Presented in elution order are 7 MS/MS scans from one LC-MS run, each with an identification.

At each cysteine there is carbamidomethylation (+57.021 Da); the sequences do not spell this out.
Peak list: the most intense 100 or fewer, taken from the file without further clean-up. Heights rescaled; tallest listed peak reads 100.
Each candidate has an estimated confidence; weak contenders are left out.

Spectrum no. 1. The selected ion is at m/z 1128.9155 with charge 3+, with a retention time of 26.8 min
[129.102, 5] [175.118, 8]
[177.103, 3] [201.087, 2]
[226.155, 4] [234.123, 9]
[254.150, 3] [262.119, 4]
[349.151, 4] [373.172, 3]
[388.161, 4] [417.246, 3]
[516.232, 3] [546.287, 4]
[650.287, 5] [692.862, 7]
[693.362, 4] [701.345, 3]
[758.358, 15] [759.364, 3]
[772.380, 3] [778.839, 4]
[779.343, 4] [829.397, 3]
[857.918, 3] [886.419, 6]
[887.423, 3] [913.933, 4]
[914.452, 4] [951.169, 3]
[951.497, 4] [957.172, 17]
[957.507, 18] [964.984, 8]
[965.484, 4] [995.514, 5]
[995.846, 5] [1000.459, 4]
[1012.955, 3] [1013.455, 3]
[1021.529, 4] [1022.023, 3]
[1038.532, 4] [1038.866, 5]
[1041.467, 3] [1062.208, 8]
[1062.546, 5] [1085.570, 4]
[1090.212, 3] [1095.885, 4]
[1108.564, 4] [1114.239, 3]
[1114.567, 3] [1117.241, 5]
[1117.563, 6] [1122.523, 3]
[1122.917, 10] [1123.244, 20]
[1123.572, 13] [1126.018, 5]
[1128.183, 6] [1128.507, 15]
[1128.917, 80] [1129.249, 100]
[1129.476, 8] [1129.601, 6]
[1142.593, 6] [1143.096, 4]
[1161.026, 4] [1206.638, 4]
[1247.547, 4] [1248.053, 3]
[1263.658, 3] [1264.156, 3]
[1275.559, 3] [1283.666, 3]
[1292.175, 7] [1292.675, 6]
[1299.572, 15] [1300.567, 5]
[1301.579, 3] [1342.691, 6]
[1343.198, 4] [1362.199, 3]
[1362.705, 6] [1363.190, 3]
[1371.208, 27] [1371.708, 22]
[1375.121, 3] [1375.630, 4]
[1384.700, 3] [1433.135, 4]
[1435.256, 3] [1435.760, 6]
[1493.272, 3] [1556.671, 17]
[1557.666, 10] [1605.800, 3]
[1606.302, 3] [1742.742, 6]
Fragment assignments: y1 +R at 175.12; y3 +IE at 417.25; y4 +E at 546.29; y6 +PE at 772.38; y11 at 1384.70; y11++ at 692.86; y14++ +TND at 857.92; y15++ +I at 914.45; y16++ +T at 964.98; y17++ +I at 1021.53; y18++ +K at 1085.57; y19++ +N at 1142.59; y20++ +K at 1206.64; y21++ +N at 1263.66; y22++ +G at 1292.18; y23++ +T at 1342.69; y24++ +G at 1371.21; y25++ +K at 1435.26; y27+++ +ED at 1038.53; y28+++ +A at 1062.21; y29+++ +T at 1095.89; b5 at 516.23; b7 +KG at 701.35; b29++ at 1605.80; y22-NH3++ at 1283.67; y24-H2O++ at 1362.20; y24-NH3++ at 1362.71; b3-H2O at 254.15; precursor-H2O+++ at 1122.92; precursor+++ at 1128.92; int. EDK at 373.17; y11++ 13C at 693.36; y16++ 13C at 965.48; y17++ 13C at 1022.02; y27+++ 13C at 1038.87; y28+++ 13C at 1062.55; precursor-H2O+++ 13C at 1123.24; precursor-H2O+++ 13C2 at 1123.57; precursor+++ 13C at 1129.25; y19++ 13C at 1143.10; y21++ 13C at 1264.16; y22++ 13C at 1292.68; y23++ 13C at 1343.20; y24++ 13C at 1371.71; y25++ 13C at 1435.76; b29++ 13C at 1606.30
Proposed sequence: VTAEDKGTGNKNKITITNDQNRLTPEEIER
Confidence: firm, 99%
Mods: none
Error: -1.0 ppm
Matched intensity: 59%

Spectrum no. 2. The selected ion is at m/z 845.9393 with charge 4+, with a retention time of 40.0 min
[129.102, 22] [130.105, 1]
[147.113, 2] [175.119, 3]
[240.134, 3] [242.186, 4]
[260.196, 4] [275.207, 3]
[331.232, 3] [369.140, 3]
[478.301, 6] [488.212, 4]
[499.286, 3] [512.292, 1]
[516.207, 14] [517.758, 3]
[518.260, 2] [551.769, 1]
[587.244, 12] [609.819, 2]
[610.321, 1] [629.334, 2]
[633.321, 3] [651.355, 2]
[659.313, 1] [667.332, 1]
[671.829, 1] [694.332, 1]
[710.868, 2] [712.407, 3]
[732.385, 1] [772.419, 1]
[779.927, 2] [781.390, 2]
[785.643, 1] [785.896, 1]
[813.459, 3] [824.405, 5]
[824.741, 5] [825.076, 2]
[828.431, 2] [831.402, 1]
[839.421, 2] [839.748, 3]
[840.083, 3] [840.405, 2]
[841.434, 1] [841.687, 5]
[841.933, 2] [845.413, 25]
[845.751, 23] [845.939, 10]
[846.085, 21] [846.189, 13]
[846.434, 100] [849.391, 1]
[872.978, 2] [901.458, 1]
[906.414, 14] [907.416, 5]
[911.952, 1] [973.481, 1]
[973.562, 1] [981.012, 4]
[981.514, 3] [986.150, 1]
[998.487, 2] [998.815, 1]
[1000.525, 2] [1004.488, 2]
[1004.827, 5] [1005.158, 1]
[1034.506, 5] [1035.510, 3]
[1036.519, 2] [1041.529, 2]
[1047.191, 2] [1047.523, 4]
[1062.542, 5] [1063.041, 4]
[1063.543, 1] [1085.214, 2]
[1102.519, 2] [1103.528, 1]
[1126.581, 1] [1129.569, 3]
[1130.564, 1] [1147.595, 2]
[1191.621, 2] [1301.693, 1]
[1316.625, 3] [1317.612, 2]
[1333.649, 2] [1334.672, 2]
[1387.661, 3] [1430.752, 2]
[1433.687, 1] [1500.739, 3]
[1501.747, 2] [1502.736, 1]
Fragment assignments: y1 +K at 147.11; y2 +K at 275.21; y6 at 732.39; y8 +KL at 973.56; y11 +AQE at 1301.69; y11++ at 651.36; y12 +E at 1430.75; y13++ +K at 779.93; y15++ +SV at 872.98; y17++ +SE at 981.01; y18++ +Y at 1062.54; y19++ +K at 1126.58; y26+++ at 1004.49; y27+++ +K at 1047.19; y27++++ at 785.64; b2 +KL at 242.19; b7 at 772.42; b8 +E at 901.46; b9 +V at 1000.53; b10 +E at 1129.57; b11++ +K at 629.33; b12++ +Y at 710.87; b16++ at 911.95; y1-H2O at 129.10; y7-NH3 at 828.43; precursor-H2O++++ at 841.43; precursor-NH3++++ at 841.69; precursor++++ at 845.94; int. QEKL at 499.29; y1-H2O 13C at 130.11; y27++++ 13C at 785.90; precursor-NH3++++ 13C at 841.93; precursor++++ 13C at 846.19; y17++ 13C at 981.51; y26+++ 13C at 1004.83; y26+++ 13C2 at 1005.16; y27+++ 13C at 1047.52; y18++ 13C at 1063.04; y18++ 13C2 at 1063.54; b10 13C at 1130.56
Proposed sequence: KLKGTEDEVEKYSESVKEAQEKLEQAEKK
Confidence: firm, 99%
Mods: none
Error: -2.3 ppm
Matched intensity: 28%

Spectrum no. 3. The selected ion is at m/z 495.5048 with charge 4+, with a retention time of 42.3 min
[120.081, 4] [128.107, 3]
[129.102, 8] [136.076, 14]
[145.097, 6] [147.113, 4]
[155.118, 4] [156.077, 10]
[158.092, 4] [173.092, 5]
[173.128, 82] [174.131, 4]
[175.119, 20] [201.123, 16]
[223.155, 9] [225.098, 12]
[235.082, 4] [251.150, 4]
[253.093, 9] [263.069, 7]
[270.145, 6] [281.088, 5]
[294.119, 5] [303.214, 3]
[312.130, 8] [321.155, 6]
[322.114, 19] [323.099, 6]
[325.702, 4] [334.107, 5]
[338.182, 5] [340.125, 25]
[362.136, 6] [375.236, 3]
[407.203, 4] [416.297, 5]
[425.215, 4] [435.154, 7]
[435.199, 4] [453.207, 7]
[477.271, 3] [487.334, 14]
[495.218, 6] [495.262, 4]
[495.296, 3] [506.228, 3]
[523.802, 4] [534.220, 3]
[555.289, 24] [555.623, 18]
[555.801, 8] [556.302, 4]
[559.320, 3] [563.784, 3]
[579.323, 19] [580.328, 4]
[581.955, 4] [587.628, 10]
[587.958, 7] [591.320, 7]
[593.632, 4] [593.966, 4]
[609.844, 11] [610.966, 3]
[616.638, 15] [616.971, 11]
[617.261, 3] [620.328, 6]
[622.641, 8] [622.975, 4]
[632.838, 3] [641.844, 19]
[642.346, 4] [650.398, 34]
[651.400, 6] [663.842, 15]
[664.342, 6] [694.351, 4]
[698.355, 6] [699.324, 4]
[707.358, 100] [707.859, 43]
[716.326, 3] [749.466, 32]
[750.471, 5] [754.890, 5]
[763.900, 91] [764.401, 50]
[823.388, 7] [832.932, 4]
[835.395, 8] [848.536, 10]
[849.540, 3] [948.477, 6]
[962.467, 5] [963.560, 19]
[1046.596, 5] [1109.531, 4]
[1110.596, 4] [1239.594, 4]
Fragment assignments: y1 +R at 175.12; y2 +Y at 338.18; y4 +QI at 579.32; y5 +D at 694.35; y6 +E at 823.39; y8++ +FR at 563.78; y9++ +L at 620.33; y10++ +S at 663.84; y11++ +S at 707.36; y12++ +I at 763.90; y13+++ +H at 555.29; y14+++ +N[Deamidated] at 593.63; y15+++ +S at 622.64; b2 +LS at 201.12; b4 +N[Deamidated]H at 453.21; y1-NH3 at 158.09; y2-NH3 at 321.16; y7-NH3 at 962.47; y8-NH3 at 1109.53; y11-H2O++ at 698.36; y12-H2O++ at 754.89; b4-H2O at 435.20; a2 at 173.13; a4 at 425.22; int. HI-CO at 223.16; int. N[Deamidated]H-CO at 225.10; int. HI at 251.15; int. N[Deamidated]H at 253.09; int. SN[Deamidated]H-H2O at 322.11; int. SN[Deamidated]H at 340.13; F immonium at 120.08; Y immonium at 136.08; a2 13C at 174.13; y13+++ 13C at 555.62; y4 13C at 580.33; y14+++ 13C at 593.97; y15+++ 13C at 622.98; y10++ 13C at 664.34; y11++ 13C at 707.86; y12++ 13C at 764.40
Proposed sequence: LSN[Deamidated]HISSLFREDQIYR
Confidence: firm, 98%
Mods: deamidation on N3
Error: -0.4 ppm
Matched intensity: 62%

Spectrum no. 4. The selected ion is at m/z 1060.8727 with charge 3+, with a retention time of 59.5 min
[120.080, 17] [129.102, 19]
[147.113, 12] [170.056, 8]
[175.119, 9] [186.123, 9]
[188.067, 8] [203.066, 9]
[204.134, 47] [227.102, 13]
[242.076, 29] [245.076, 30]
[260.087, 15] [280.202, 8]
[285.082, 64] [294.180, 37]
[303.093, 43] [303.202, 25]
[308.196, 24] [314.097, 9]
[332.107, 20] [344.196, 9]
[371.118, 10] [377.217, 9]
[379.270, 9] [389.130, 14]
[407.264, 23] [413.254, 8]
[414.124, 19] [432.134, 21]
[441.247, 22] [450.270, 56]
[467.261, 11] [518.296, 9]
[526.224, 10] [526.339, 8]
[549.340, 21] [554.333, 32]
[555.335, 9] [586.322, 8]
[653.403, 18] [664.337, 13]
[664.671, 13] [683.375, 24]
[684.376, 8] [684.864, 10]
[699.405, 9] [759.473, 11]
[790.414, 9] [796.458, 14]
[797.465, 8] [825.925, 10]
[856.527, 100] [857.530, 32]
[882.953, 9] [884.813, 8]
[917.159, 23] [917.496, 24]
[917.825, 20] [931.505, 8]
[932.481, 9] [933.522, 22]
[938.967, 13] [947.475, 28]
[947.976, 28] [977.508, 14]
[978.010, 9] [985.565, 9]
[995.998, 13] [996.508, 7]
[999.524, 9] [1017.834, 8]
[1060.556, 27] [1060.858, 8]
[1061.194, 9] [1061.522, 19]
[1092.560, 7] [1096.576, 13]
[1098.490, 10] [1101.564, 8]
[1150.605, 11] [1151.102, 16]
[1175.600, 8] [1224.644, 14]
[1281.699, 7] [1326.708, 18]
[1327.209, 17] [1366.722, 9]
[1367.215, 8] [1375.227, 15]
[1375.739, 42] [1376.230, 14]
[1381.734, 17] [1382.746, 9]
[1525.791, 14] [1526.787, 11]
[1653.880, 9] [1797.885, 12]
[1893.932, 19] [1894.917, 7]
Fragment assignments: y1 +K at 147.11; y2 +G at 204.13; y3 +V at 303.20; y4 +F at 450.27; y5 +V at 549.34; y7 +PL at 759.47; y8 +P at 856.53; y9 +E at 985.57; y13 at 1381.73; y15 +GS at 1525.79; y16 +K at 1653.88; y18++ +HY at 977.51; y24++ at 1326.71; y25++ +P at 1375.23; b2 +[Carbamyl]-GS at 188.07; b3 +D at 303.09; b4 +E at 432.13; y1-H2O at 129.10; y2-H2O at 186.12; y25-NH3++ at 1366.72; b2-H2O at 170.06; b3-H2O at 285.08; b4-H2O at 414.12; int. PPV at 294.18; int. PPL at 308.20; int. SDE-H2O at 314.10; int. SDE at 332.11; int. PVF at 344.20; int. PPLV at 407.26; int. PPVF at 441.25; int. PNANE at 526.22; int. PPVFL at 554.33; int. PVFLE at 586.32; int. PPLVFV at 653.40; int. PPVFLE at 683.38; int. PVFLEI at 699.41; F immonium at 120.08; int. PPVFL 13C at 555.34; int. PPVFLE 13C at 684.38; y8 13C at 857.53; y18++ 13C at 978.01; y24++ 13C at 1327.21; y25-NH3++ 13C at 1367.22; y25++ 13C at 1375.74; y25++ 13C2 at 1376.23; y13 13C at 1382.75; y15 13C at 1526.79
Proposed sequence: [Carbamyl]-GSDEPPVFLEIHYKGSPNANEPPLVFVGK
Confidence: firm, 99%
Mods: carbamylation on the N-terminus
Error: +1.1 ppm
Matched intensity: 59%

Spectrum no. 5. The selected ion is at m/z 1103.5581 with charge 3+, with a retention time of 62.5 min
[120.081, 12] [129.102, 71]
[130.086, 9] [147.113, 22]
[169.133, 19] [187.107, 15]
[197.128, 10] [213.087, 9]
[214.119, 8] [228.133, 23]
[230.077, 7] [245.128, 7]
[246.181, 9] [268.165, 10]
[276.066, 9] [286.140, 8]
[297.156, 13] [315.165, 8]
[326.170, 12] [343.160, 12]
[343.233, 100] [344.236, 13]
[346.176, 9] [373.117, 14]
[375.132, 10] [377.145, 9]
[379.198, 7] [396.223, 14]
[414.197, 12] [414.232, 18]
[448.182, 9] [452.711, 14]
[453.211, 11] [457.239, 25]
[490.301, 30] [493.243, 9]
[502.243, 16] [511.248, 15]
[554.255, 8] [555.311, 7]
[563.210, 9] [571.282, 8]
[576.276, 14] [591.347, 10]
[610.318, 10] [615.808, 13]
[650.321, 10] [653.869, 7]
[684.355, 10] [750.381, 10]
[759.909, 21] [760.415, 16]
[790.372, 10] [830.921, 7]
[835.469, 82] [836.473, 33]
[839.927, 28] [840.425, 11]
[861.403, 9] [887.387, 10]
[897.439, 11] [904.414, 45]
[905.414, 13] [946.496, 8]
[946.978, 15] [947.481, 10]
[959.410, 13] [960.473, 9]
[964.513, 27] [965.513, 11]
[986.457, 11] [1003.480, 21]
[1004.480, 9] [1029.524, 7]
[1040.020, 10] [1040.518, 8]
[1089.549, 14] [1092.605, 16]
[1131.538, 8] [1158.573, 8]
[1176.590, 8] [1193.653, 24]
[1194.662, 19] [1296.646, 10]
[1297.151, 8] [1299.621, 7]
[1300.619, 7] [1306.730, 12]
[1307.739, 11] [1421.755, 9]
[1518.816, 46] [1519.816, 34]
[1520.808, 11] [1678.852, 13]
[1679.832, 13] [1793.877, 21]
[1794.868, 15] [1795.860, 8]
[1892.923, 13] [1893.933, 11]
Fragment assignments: y1 +K at 147.11; y2 +V at 246.18; y3 +P at 343.23; y4 +F at 490.30; y5 +T at 591.35; y7 +PF at 835.47; y8 +E at 964.51; y9 +K at 1092.61; y10 +T at 1193.65; y11 +L at 1306.73; y11++ at 653.87; y12 +D at 1421.76; y13 +P at 1518.82; y13++ at 759.91; y14 +C at 1678.85; y14++ at 839.93; y15 +D at 1793.88; y15++ at 897.44; y16 +V at 1892.92; y16++ at 946.98; y18++ +SV at 1040.02; y19++ +V at 1089.55; b2 +[Carbamyl]-GL at 214.12; b4 +KD at 457.24; b5 +N at 571.28; b5++ at 286.14; b8 +FAD at 904.41; b8++ at 452.71; b9 +V at 1003.48; b9++ at 502.24; b10 +Q at 1131.54; b11++ +V at 615.81; y1-H2O at 129.10; y1-NH3 at 130.09; y8-H2O at 946.50; y14-H2O++ at 830.92; b5-NH3 at 554.26; b8-NH3 at 887.39; b9-NH3 at 986.46; b9-H2O++ at 493.24; b12-H2O at 1299.62; b12-H2O++ at 650.32; int. PV-CO at 169.13; int. VS at 187.11; int. PV at 197.13; int. PD at 213.09; int. VQ at 228.13; int. DN at 230.08; int. PF at 245.13; int. DC at 276.07; int. QVS-H2O at 297.16; int. QVS at 315.17; int. PDL at 326.17; int. DVQ at 343.16; int. PFT at 346.18; int. DCP at 373.12; int. VDC at 375.13; int. DNF at 377.15; int. ADVQ at 414.20; int. VQVS at 414.23; int. DNFA at 448.18; int. PDLTK at 555.31; int. PDLTKE at 684.36; F immonium at 120.08; y3 13C at 344.24; b8++ 13C at 453.21; y13++ 13C at 760.42; y7 13C at 836.47; y14++ 13C at 840.43; b8 13C at 905.41; y16++ 13C at 947.48; y8 13C at 965.51; b9 13C at 1004.48; y18++ 13C at 1040.52; y10 13C at 1194.66; b12-H2O 13C at 1300.62; y11 13C at 1307.74; y13 13C at 1519.82; y13 13C2 at 1520.81; y15 13C at 1794.87; y15 13C2 at 1795.86; y16 13C at 1893.93
Proposed sequence: [Carbamyl]-GLKDNFADVQVSVVDCPDLTKEPFTFPVK
Confidence: firm, 99%
Mods: carbamylation on the N-terminus
Error: +2.7 ppm
Matched intensity: 88%

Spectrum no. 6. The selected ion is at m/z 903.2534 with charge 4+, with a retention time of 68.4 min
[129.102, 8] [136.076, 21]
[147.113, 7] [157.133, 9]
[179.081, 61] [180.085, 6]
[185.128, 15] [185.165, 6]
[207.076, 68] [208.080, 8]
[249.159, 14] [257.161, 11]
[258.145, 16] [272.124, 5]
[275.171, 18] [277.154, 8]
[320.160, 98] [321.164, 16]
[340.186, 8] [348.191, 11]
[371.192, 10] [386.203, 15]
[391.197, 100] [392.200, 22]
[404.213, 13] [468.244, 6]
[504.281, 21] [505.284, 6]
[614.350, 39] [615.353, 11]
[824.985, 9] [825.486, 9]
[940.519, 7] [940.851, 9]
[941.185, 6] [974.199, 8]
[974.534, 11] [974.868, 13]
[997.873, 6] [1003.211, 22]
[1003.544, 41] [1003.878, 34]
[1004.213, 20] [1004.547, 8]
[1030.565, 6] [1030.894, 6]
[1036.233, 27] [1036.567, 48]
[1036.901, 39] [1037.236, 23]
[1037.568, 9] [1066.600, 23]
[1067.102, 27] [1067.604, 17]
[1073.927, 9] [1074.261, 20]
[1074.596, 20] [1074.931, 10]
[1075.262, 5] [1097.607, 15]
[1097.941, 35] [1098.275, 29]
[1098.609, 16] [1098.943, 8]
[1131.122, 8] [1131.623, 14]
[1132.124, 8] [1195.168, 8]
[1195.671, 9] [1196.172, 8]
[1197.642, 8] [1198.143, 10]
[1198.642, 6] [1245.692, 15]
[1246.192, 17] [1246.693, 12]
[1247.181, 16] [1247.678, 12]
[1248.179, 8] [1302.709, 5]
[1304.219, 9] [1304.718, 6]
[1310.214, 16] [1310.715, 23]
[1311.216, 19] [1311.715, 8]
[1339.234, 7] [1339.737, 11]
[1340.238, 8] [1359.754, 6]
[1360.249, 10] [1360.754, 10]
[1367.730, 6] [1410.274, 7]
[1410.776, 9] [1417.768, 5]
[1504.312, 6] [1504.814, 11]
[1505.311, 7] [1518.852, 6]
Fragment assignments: y1 +K at 147.11; y2 +Q at 275.17; y3 +E at 404.21; y5 +PI at 614.35; y14++ at 824.99; y18++ at 1066.60; y19++ +E at 1131.12; y20++ +K at 1195.17; y21++ +T at 1245.69; y22++ +E at 1310.21; y23++ +V at 1359.75; y24++ +T at 1410.27; y24+++ at 940.52; y25+++ +T at 974.20; y26++ +S at 1504.31; y26+++ at 1003.21; y27+++ +V at 1036.23; y28+++ +I at 1073.93; y29+++ +A at 1097.61; b1 +[Carbamyl]-Y at 207.08; b2 +I at 320.16; b3 +A at 391.20; b4 +I at 504.28; y1-H2O at 129.10; y2-H2O at 257.16; y2-NH3 at 258.15; y3-H2O at 386.20; y13-NH3 at 1518.85; a1 at 179.08; int. IA-CO at 157.13; int. IA at 185.13; int. LEP at 340.19; int. IEQ at 371.19; int. PIEQ at 468.24; Y immonium at 136.08; a1 13C at 180.09; b1 13C at 208.08; b2 13C at 321.16; b3 13C at 392.20; b4 13C at 505.28; y5 13C at 615.35; y14++ 13C at 825.49; y24+++ 13C at 940.85; y24+++ 13C2 at 941.19; y25+++ 13C at 974.53; y25+++ 13C2 at 974.87; y26+++ 13C at 1003.54; y26+++ 13C2 at 1003.88; y26+++ 13C3 at 1004.21; y27+++ 13C at 1036.57; y27+++ 13C2 at 1036.90; y27+++ 13C3 at 1037.24; y18++ 13C at 1067.10; y18++ 13C2 at 1067.60; y28+++ 13C at 1074.26; y28+++ 13C2 at 1074.60; y28+++ 13C3 at 1074.93; y29+++ 13C at 1097.94; y29+++ 13C2 at 1098.28; y29+++ 13C3 at 1098.61; y19++ 13C at 1131.62; y19++ 13C2 at 1132.12; y20++ 13C at 1195.67; y20++ 13C2 at 1196.17; y21++ 13C at 1246.19; y21++ 13C2 at 1246.69; y22++ 13C at 1310.72; y22++ 13C2 at 1311.22; y22++ 13C3 at 1311.72; y23++ 13C at 1360.25; y23++ 13C2 at 1360.75; y24++ 13C at 1410.78; y26++ 13C at 1504.81; y26++ 13C2 at 1505.31
Proposed sequence: [Carbamyl]-YIAIVSTTVETKEPEKEIRPALELLEPIEQK
Confidence: firm, 99%
Mods: carbamylation on the N-terminus
Error: +8.1 ppm
Matched intensity: 87%

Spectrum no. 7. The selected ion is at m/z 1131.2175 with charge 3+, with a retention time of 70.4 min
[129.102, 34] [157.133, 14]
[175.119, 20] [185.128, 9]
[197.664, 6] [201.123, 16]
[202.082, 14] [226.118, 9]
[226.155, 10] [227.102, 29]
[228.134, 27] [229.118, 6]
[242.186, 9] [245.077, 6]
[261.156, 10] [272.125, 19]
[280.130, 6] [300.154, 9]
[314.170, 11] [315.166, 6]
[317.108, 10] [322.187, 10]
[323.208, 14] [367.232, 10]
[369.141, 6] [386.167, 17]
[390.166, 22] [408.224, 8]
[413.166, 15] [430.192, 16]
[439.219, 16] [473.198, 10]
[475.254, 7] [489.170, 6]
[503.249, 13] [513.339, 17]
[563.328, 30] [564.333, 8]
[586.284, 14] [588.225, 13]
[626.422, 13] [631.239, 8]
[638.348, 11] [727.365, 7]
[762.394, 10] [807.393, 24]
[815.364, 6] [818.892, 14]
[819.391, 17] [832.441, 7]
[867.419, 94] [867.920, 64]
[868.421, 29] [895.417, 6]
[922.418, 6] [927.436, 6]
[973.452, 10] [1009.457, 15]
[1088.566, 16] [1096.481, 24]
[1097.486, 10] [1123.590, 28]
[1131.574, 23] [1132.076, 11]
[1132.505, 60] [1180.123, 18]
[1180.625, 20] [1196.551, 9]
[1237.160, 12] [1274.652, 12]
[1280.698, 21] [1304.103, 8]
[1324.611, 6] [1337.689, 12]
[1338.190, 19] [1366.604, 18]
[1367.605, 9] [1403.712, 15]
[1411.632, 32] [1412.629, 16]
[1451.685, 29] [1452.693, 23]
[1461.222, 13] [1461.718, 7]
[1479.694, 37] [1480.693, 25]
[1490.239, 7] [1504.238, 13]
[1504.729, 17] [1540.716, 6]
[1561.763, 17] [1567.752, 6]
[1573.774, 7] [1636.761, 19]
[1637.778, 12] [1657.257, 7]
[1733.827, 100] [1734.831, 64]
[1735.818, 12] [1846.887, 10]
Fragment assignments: y1 +R at 175.12; y2 +F at 322.19; y4 +IQ at 563.33; y6 +ED at 807.39; y7 +D at 922.42; y8 +S at 1009.46; y9 +S at 1096.48; y11 +EV at 1324.61; y12 +S at 1411.63; y14 +PK at 1636.76; y14++ at 818.89; y15 +P at 1733.83; y15++ at 867.42; y16 +L at 1846.89; y20++ at 1123.59; y21++ +L at 1180.12; y24++ +DSI at 1337.69; y27++ +SDM at 1504.24; int. LNS at 315.17; int. NSD at 317.11; int. PPK at 323.21; int. LNSD at 430.19; int. PPKSEV at 638.35; y4 13C at 564.33; y14++ 13C at 819.39; y15++ 13C at 867.92; y15++ 13C2 at 868.42; y9 13C at 1097.49; y21++ 13C at 1180.63; y24++ 13C at 1338.19; y12 13C at 1412.63; y27++ 13C at 1504.73; y14 13C at 1637.78; y15 13C at 1734.83
Proposed sequence: [Acetyl]-DLNSDMDSILASLKLPPKSEVSSDEDIQFR
Confidence: firm, 99%
Mods: acetylation on the N-terminus
Error: -5.7 ppm
Matched intensity: 47%

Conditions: Sample: Homo sapiens. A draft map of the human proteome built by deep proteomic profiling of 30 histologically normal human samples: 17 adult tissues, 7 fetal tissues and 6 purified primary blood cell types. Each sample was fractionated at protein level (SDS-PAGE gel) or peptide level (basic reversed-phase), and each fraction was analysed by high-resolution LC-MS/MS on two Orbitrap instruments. The sample: clinical group: histologically normal; time: fetal; material: testis; extract: basic reversed-phase peptide fractionation; method: basic reversed-phase fractionation, LTQ Orbitrap Elite; fraction: 26. Proteins were subjected to digestion with trypsin. How were the ions fragmented? By HCD.